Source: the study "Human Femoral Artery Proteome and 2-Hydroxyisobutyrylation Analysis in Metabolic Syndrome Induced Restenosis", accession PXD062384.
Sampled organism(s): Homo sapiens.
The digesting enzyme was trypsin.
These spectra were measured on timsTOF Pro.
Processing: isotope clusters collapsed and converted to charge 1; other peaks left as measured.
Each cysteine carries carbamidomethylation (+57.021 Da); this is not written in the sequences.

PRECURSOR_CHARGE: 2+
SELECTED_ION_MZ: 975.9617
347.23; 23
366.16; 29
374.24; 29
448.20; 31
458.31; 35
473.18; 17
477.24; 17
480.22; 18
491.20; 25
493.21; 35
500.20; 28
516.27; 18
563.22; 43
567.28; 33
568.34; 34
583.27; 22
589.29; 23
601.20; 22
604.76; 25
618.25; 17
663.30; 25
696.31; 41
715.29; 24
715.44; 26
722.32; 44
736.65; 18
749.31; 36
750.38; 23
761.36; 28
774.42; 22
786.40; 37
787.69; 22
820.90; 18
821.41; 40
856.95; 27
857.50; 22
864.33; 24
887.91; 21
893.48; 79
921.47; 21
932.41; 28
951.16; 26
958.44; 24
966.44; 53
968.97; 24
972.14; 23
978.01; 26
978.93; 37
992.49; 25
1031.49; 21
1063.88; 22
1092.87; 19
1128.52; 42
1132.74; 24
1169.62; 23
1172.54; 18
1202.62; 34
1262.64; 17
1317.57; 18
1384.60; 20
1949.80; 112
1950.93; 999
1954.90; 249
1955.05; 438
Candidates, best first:
* FYHDWN(+0.98)DKEIEVLNK: 0.45
* something else: 0.55
Observed mass: 1949.909 Da
Assigned peaks: 374.24 -> y3; 448.20 -> b3; 563.22 -> b4; 715.44 -> y6; 749.31 -> b5; 820.90 -> y13^2+; 864.33 -> b6; 1202.62 -> y10